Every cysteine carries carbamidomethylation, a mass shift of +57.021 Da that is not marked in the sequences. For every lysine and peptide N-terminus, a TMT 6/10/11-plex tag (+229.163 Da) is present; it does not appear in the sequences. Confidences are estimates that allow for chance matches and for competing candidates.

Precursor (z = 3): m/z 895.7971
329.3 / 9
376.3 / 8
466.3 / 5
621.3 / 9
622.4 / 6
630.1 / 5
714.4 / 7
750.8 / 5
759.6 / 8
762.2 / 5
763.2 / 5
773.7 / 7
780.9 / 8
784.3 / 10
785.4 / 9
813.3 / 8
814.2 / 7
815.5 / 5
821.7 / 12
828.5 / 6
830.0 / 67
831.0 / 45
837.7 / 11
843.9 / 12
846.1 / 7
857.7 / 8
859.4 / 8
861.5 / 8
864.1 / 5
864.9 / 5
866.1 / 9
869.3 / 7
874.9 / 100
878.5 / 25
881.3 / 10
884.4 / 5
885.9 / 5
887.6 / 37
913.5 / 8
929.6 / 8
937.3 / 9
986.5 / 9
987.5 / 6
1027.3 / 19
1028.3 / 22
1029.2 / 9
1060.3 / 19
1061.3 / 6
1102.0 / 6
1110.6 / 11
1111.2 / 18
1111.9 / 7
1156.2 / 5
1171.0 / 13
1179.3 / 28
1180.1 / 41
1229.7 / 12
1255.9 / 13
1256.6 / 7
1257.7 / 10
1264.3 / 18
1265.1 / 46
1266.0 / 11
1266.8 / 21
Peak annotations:
y1 +K: 376.3
y4 +SSA: 621.3
y5 +Y: 784.3
y12^2+: 830.0
y13^2+ +D: 887.6
y14^2+ +V: 937.3
y15^2+ +V: 986.5
y16^2+ +F: 1060.3
y17^2+ +T: 1110.6
y18^2+ +H: 1179.3
b1 +V: 329.3
b2 +H: 466.3
b4 +TF: 714.4
b12^2+: 837.7
y13-18^2+: 878.5
b12-18^2+: 828.5
b13-18^2+: 885.9
Match: VHTFVVDCSNREDIYSSAK
Estimated probability: 99%
PTMs: only the fixed ones; Theoretical neutral mass: 2684.3634 Da; Precursor error: +2.3 ppm; Intensity explained: 31%; Cleavages seen: 11 of 18; Protein: Estradiol 17-beta-dehydrogenase 11 (HSD17B11, Q8NBQ5); Position in protein: 87-105; Organism: Homo sapiens; Neutral mass: 2684.369 Da

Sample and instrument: The specimen is from Homo sapiens. The study tests whether modulating Wnt signalling (WNT3A, WNT4, WNT5A, WNT5B, WNT5A plus WNT5B, or the tankyrase inhibitor G007-LK) helps hiPSC-derived stage 7 insulin-producing cells mature toward adult human islets. Cells from three hiPSC lines at stages S6, S7 day 7, S7 day 14 and Wnt-modulated S7 cells, together with pooled adult human islets, were compared by TMT 11-plex global proteomics. Each LC-MS run is one basic-pH fraction of a multiplexed pool, so each run holds all conditions. Sample details: run type: fraction series; material: hiPSC-derived pancreatic endocrine cells and adult pancreatic islets (mixed in TMT pool); extract: basic pH reversed-phase peptide fraction. The peptides come from proteins digested with trypsin. MS/MS on Orbitrap Fusion, fragmentation by CID. Fragments were measured at unit resolution, so match them within 0.5 m/z.